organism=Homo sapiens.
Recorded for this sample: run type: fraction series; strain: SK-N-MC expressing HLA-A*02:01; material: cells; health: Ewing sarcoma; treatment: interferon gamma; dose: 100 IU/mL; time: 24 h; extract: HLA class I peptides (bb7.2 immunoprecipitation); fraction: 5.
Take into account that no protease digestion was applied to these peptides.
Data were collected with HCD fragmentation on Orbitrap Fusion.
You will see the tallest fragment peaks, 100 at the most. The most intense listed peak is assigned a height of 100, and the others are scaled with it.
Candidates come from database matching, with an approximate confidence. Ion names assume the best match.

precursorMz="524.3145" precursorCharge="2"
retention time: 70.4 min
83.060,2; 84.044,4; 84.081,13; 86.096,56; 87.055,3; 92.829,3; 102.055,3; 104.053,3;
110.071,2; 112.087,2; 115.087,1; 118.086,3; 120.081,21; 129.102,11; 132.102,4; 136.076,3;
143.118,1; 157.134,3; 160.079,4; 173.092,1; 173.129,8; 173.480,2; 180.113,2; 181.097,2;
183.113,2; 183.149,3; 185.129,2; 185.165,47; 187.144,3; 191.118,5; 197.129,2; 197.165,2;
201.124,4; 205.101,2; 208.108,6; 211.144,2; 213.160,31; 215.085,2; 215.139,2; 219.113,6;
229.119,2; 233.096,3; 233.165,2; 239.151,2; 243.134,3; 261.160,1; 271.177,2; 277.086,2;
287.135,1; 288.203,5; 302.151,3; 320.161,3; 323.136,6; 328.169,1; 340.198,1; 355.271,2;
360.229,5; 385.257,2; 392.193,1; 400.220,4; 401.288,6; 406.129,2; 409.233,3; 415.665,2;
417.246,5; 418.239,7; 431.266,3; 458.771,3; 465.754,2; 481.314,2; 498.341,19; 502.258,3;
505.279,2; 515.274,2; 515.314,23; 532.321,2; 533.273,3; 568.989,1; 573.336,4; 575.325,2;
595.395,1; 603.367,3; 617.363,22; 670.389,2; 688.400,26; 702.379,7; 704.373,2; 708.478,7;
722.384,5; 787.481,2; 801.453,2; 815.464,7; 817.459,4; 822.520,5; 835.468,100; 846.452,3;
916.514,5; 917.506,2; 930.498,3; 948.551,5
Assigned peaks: y1 132.102, y3 417.246, y5 617.363, y6 688.400, y7 835.468, y7++ 418.239, y8 948.551, b2 213.160, b3 360.229, b4 431.266, b7 787.481, b8++ 458.771, y2-H2O 243.134, y3-NH3 400.220, y6-H2O 670.389, y7-H2O 817.459, y7-H2O++ 409.233, a2 185.165, parent-H2O++ 515.314, internal-AT 173.092, internal-TV-CO 173.129, internal-TV-H2O 183.113, internal-FA-CO 191.118, internal-TV 201.124, internal-FA 219.113, internal-IF-CO 233.165, internal-IF 261.160, internal-FAT-H2O 302.151, internal-FAT 320.161, immonium E-H2O 84.044, immonium L/I 86.096, immonium E 102.055, immonium R-NH3 112.087, immonium F 120.081
Peptide candidates:
#1 VIFATVREL, probability 99%
Molecular formula: C49H82N12O13
Theoretical neutral mass: 1046.6124 Da
Precursor error: +1.9 ppm
Stretches of unproven order: T5-V6